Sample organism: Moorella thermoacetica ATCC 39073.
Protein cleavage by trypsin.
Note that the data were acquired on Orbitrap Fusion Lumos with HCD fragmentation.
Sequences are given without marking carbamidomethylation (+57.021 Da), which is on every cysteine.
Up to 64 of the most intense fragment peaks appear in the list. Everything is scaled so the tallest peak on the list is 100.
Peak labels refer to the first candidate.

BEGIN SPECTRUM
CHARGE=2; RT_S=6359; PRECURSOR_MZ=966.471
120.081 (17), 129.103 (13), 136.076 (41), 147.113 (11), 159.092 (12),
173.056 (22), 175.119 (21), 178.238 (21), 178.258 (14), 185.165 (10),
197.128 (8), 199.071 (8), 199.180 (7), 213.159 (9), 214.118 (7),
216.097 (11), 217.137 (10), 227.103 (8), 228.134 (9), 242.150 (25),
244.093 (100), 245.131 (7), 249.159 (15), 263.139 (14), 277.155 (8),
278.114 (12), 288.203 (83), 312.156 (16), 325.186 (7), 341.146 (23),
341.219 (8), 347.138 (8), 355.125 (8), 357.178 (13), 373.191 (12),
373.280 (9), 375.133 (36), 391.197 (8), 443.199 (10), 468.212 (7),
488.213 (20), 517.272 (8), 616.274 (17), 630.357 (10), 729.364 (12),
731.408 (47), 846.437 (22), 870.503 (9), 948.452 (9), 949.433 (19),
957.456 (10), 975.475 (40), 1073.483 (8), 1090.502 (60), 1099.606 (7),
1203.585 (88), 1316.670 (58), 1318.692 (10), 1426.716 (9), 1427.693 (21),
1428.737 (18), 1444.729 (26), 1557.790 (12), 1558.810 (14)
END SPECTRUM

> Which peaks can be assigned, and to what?
* 175.119 = y1
* 288.203 = y2
* 517.272 = y4
* 630.357 = y5
* 731.408 = y6
* 846.437 = y7
* 975.475 = y8
* 1090.502 = y9
* 1203.585 = y10
* 1316.670 = y11
* 1444.729 = y12
* 173.056 = b2
* 244.093 = b3
* 375.133 = b4
* 488.213 = b5
* 616.274 = b6
* 729.364 = b7
* 1073.483 = y9-NH3
* 1426.716 = y12-H2O
* 1427.693 = y12-NH3
* 216.097 = a3
* 347.138 = a4
* 217.137 = internal ML-CO
* 228.134 = internal LN
* 242.150 = internal LQ
* 245.131 = internal ML
* 373.191 = internal MLQ

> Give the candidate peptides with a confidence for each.
N(deam)GAMLQIIDEDTLNDLR
Chance of being right: 98%

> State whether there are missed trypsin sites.
No missed cleavages.